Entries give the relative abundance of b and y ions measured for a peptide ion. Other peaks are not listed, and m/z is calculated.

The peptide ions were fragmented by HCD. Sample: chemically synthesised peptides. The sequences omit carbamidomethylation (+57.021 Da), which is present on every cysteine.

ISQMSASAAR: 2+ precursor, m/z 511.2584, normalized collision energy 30
- 175.119 / 6% y1
- 201.123 / 17% b2
- 238.135 / 1% y5²⁺
- 246.156 / 5% y2
- 281.651 / 4% y6²⁺
- 317.193 / 9% y3
- 329.182 / 16% b3
- 347.171 / 1% y7²⁺
- 404.225 / 30% y4
- 411.200 / 10% y8²⁺
- 454.716 / 7% y9²⁺
- 460.222 / 4% b4
- 475.262 / 31% y5
- 547.254 / 1% b5
- 562.294 / 100% y6
- 618.292 / 1% b6
- 693.335 / 90% y7
- 776.361 / 1% b8
- 821.393 / 33% y8
- 908.425 / 47% y9

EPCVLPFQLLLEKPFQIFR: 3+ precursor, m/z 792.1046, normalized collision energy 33
- 175.119 / 12% y1
- 322.187 / 3% y2
- 387.133 / 5% b3
- 645.882 / 6% y10²⁺
- 702.424 / 6% y11²⁺
- 710.398 / 5% y5
- 766.453 / 10% y12²⁺
- 807.451 / 58% y6
- 839.988 / 11% y13²⁺
- 888.514 / 100% y14²⁺
- 935.546 / 33% y7
- 945.056 / 32% y15²⁺
- 1064.589 / 36% y8
- 1074.606 / 5% y17²⁺
- 1177.673 / 41% y9
- 1290.757 / 31% y10
- 1403.841 / 15% y11

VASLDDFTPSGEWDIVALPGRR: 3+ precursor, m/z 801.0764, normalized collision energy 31
- 171.113 / 28% b2
- 175.119 / 21% y1
- 258.145 / 23% b3
- 371.229 / 2% b4
- 441.288 / 4% y8²⁺
- 485.294 / 6% y4
- 486.256 / 3% b5
- 591.841 / 5% y10²⁺
- 601.283 / 4% b6
- 684.873 / 3% y12²⁺
- 728.389 / 7% y13²⁺
- 776.915 / 100% y14²⁺
- 827.439 / 52% y15²⁺
- 881.568 / 9% y8
- 900.973 / 34% y16²⁺
- 958.487 / 36% y17²⁺
- 1016.000 / 60% y18²⁺
- 1072.542 / 14% y19²⁺
- 1116.058 / 23% y20²⁺
- 1151.577 / 9% y21²⁺

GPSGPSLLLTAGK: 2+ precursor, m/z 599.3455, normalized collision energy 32
- 147.113 / 12% y1
- 155.081 / 76% b2
- 204.134 / 38% y2
- 242.114 / 49% b3
- 275.171 / 34% y3
- 299.135 / 30% b4
- 376.219 / 58% y4
- 396.188 / 2% b5
- 450.282 / 38% y9²⁺
- 478.792 / 4% y10²⁺
- 483.220 / 3% b6
- 489.303 / 45% y5
- 522.308 / 1% y11²⁺
- 570.835 / 38% y12²⁺
- 596.304 / 5% b7
- 602.387 / 45% y6
- 709.388 / 7% b8
- 715.471 / 23% y7
- 802.503 / 31% y8
- 822.472 / 10% b9
- 899.556 / 98% y9
- 923.520 / 2% b10
- 956.578 / 81% y10
- 994.557 / 1% b11
- 1043.609 / 100% y11

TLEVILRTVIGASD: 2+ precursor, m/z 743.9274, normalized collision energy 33
- 134.045 / 11% y1
- 215.139 / 67% b2
- 221.077 / 100% y2
- 292.114 / 7% y3
- 344.182 / 57% b3
- 349.135 / 13% y4
- 413.263 / 2% b7²⁺
- 443.250 / 22% b4
- 462.219 / 16% y5
- 463.787 / 7% b8²⁺
- 513.321 / 1% b9²⁺
- 556.334 / 6% b5
- 598.374 / 3% b11²⁺
- 669.418 / 2% b6
- 818.437 / 22% y8
- 825.519 / 11% b7
- 926.567 / 16% b8
- 931.521 / 43% y9
- 1025.635 / 42% b9
- 1044.605 / 49% y10
- 1138.719 / 59% b10
- 1143.673 / 32% y11
- 1195.741 / 18% b11
- 1266.778 / 28% b12
- 1272.716 / 39% y12

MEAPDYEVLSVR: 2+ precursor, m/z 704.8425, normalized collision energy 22
- 175.119 / 3% y1
- 261.090 / 50% b2
- 332.127 / 50% b3
- 361.219 / 7% y3
- 474.303 / 6% y4
- 539.282 / 73% y9²⁺
- 573.372 / 6% y5
- 574.801 / 68% y10²⁺
- 702.414 / 7% y6
- 865.478 / 9% y7
- 980.505 / 3% y8
- 1077.557 / 100% y9
- 1148.595 / 34% y10
- 1277.637 / 6% y11

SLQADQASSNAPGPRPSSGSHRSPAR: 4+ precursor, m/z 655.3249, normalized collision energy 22
- 201.123 / 14% b2
- 329.182 / 22% b3
- 400.219 / 12% b4
- 515.246 / 12% b5
- 515.938 / 8% y15³⁺
- 539.617 / 5% y16³⁺
- 577.631 / 7% y17³⁺
- 606.642 / 16% y18³⁺
- 635.653 / 71% y19³⁺
- 643.305 / 12% b6
- 659.332 / 63% y20³⁺
- 702.018 / 41% y21³⁺
- 714.342 / 12% b7
- 740.360 / 67% y22³⁺
- 764.039 / 100% y23³⁺
- 801.374 / 8% b8
- 806.725 / 27% y24³⁺

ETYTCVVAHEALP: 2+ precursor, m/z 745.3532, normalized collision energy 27
- 116.071 / 100% y1
- 229.155 / 20% y2
- 231.098 / 4% b2
- 595.761 / 14% b10²⁺
- 631.280 / 8% b11²⁺
- 1190.515 / 7% b10
- 1261.552 / 51% b11
- 1374.636 / 55% b12

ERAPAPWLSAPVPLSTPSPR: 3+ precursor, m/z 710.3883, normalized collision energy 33
- 175.119 / 10% y1
- 272.172 / 8% y2
- 311.669 / 15% b6²⁺
- 357.188 / 3% b3
- 404.709 / 10% b7²⁺
- 427.740 / 36% y8²⁺
- 456.257 / 12% y4
- 461.251 / 13% b8²⁺
- 504.767 / 12% b9²⁺
- 525.278 / 42% b5
- 540.285 / 4% b10²⁺
- 557.304 / 6% y5
- 622.331 / 4% b6
- 644.336 / 25% y6
- 757.420 / 10% y7
- 808.410 / 40% b7
- 854.473 / 100% y8
- 921.494 / 10% b8
- 922.507 / 4% y18²⁺
- 953.541 / 5% y9
- 1008.526 / 7% b9
- 1050.594 / 90% y10
- 1079.563 / 24% b10
- 1121.631 / 6% y11
- 1208.663 / 12% y12
- 1275.684 / 9% b12